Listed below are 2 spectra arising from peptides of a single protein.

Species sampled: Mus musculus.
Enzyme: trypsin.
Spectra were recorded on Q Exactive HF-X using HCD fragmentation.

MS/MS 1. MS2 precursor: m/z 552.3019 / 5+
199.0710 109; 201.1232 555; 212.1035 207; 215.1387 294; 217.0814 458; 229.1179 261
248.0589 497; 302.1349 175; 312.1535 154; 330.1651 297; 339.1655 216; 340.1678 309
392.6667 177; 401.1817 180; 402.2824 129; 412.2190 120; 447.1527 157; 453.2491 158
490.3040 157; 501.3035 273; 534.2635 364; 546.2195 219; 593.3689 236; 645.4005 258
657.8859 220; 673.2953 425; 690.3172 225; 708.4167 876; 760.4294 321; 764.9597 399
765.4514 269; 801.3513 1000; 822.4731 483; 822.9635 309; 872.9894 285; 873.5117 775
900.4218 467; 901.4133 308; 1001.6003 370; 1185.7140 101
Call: TAHSFEQVLTDITEAIKLDSGVVKR [confident, 99%]
Fragment assignments: 801.3513 = b7 | 708.4167 = y13(2+) | 873.5117 = y8 | 201.1232 = internal DI-CO | 822.4731 = y15(2+) | 900.4218 = b8 | 217.0814 = internal TD | 673.2953 = b6 | 764.9597 = y14(2+) | 1001.6003 = y9 | 760.4294 = y7 | 330.1651 = internal LTD | 215.1387 = internal LT | 872.9894 = y16(2+) | 501.3035 = y9(2+) | 229.1179 = internal DI | 645.4005 = y6 | 593.3689 = y11(2+) | 657.8859 = y12(2+) | 401.1817 = b7(2+) | 392.6667 = b7-NH3(2+) | 302.1349 = internal TEA | 312.1535 = internal LTD-H2O | 402.2824 = y3 | 199.0710 = internal TD-H2O | 1185.7140 = y11

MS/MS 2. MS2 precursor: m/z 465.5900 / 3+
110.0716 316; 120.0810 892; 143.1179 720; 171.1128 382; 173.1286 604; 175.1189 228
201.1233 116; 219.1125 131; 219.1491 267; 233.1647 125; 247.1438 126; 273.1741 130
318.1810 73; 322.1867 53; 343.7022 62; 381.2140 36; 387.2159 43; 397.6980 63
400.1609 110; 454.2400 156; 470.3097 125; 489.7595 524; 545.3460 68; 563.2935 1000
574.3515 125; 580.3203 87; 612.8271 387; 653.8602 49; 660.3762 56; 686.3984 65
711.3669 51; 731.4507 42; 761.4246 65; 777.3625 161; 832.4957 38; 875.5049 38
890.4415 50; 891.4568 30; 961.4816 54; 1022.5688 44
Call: GLVFAISNDRFR [confident, 99%]
Fragment assignments: 563.2935 = y9(2+) | 120.0810 = Imm-F | 143.1179 = a2 | 173.1286 = internal IS-CO | 489.7595 = y8(2+) | 612.8271 = y10(2+) | 171.1128 = b2 | 219.1491 = internal VF-CO | 175.1189 = y1 | 777.3625 = y6-NH3 | 454.2400 = y7(2+) | 219.1125 = internal FA | 247.1438 = internal VF | 201.1233 = internal IS | 318.1810 = internal VFA | 397.6980 = y6(2+) | 961.4816 = y8-NH3 | 322.1867 = y2 | 890.4415 = y7-NH3

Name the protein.
Serine/threonine-protein kinase DCLK2 (Dclk2, Q6PGN3).

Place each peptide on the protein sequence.
GLVFAISNDRFR (86-97), TAHSFEQVLTDITEAIKLDSGVVKR (219-243).

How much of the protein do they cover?
Out of 756 residues, 37; that is 5%.